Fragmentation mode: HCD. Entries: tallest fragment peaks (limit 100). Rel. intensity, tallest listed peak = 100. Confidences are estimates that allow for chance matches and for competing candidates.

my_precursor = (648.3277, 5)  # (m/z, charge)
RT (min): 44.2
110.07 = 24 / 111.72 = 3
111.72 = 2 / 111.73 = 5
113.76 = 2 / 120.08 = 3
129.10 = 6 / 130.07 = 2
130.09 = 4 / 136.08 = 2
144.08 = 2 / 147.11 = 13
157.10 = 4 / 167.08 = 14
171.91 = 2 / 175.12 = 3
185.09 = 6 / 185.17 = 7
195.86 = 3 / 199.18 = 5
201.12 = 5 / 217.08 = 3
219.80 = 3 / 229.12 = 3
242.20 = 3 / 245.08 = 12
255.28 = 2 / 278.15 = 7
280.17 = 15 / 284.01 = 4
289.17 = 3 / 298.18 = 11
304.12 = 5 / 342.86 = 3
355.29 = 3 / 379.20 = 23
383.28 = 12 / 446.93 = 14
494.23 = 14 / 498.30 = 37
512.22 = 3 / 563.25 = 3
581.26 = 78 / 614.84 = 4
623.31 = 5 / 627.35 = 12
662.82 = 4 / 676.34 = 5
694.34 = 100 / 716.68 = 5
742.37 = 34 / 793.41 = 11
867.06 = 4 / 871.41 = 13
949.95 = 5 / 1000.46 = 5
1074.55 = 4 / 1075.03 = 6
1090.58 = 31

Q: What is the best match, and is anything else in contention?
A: RIIDEDEEVEADRNVNHLPSLVLSDTMK, very strong

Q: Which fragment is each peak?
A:
m/z 147.11: y1
m/z 278.15: y2
m/z 379.20: y3
m/z 494.23: y4
m/z 581.26: y5
m/z 694.34: y6
m/z 793.41: y7
m/z 1090.58: y10
m/z 383.28: b3
m/z 498.30: b4
m/z 627.35: b5
m/z 742.37: b6
m/z 871.41: b7
m/z 1000.46: b8
m/z 716.68: b18^3
m/z 129.10: y1-H2O
m/z 130.09: y1-NH3
m/z 563.25: y5-H2O
m/z 676.34: y6-H2O
m/z 242.20: a2
m/z 157.10: int PS-CO
m/z 167.08: int PS-H2O
m/z 185.09: int PS
m/z 201.12: int SL
m/z 217.08: int DT
m/z 229.12: int ID
m/z 245.08: int DE
m/z 280.17: int LPS-H2O
m/z 298.18: int LPS
m/z 304.12: int SDT
m/z 110.07: Imm-H